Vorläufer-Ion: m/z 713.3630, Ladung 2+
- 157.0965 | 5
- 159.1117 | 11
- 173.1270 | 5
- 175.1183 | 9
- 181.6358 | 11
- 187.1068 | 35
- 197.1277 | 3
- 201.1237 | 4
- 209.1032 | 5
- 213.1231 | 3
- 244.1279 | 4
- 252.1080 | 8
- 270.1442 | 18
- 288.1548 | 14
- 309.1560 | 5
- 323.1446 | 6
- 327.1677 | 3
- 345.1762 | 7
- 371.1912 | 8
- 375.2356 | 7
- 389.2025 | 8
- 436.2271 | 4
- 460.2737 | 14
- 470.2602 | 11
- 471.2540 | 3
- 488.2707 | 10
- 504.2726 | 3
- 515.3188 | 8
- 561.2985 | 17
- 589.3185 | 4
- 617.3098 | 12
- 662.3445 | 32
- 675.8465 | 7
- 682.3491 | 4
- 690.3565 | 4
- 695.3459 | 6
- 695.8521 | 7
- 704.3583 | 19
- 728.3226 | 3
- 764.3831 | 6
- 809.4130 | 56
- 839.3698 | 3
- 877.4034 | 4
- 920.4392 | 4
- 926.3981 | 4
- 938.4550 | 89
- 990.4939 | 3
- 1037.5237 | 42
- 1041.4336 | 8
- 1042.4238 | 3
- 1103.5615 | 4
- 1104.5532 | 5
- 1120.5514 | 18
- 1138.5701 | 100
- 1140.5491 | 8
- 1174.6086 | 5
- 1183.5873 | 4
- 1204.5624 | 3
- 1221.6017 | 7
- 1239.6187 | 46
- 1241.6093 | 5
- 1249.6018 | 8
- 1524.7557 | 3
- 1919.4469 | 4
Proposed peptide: NHALLSC(cam)DPLTGK, 90%
PTMs: carbamidomethylation on C7
Chemical formula: C60H100N18O20S
Backbone bonds with an ion: 5 of 12
Protein: Factor arrest protein 10 (FAR10, Q06001)
Position in protein: 145-157
Neutral mass: 1424.711 Da
Order not fixed by the main ion series: N1-H2, S6-D8, P9-K13
Ions assigned: 515.32: y5, 877.40: y8, 990.49: y9, 1103.56: y10, 1174.61: y11, 252.11: b2, 323.14: b3, 436.23: b4, 187.11: y2-NH3, 288.15: y3-NH3, 1204.56: b11-H2O, 704.36: precursor-H2O^2+

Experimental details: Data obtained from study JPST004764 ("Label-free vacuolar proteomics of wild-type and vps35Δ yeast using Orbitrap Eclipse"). The sample was sourced from Saccharomyces cerevisiae. The sample: strain: BY4741; material: isolated vacuoles; genotype: vps35 deletion; time: stationary phase. enzyme=trypsin. Fragmentation by HCD; spectra measured on Orbitrap Eclipse.